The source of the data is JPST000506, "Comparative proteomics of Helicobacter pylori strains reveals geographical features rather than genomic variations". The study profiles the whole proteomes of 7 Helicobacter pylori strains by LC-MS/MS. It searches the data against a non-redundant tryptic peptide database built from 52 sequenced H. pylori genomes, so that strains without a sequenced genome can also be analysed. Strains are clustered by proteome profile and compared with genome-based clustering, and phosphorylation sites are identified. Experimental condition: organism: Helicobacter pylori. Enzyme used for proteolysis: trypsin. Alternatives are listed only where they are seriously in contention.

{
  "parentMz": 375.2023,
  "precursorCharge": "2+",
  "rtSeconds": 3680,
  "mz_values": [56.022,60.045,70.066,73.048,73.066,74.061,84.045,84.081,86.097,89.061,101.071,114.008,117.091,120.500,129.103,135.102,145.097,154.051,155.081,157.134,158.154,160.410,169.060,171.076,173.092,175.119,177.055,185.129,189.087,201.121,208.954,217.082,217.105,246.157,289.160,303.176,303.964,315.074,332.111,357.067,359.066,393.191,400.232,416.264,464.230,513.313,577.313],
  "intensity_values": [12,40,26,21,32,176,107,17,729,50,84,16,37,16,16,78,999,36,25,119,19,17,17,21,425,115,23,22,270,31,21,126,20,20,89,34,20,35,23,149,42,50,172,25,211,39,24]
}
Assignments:
mz,ion
175.119,y1
246.157,y2
393.191,y3
464.230,y4
577.313,y5
289.160,y5²⁺
173.092,b2
400.232,y4-CH4SO
513.313,y5-CH4SO
155.081,b2-H2O
74.061,a1
145.097,a2
157.134,int. AI-CO
185.129,int. AI
86.097,L/I immonium
Best match: TAIAM[Oxidation]AR, probability 0.99
Monoisotopic mass: 748.3902 Da
Matched intensity: 68%
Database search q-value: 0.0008
Source protein: Inosine-5'-monophosphate dehydrogenase (guaB, P56088)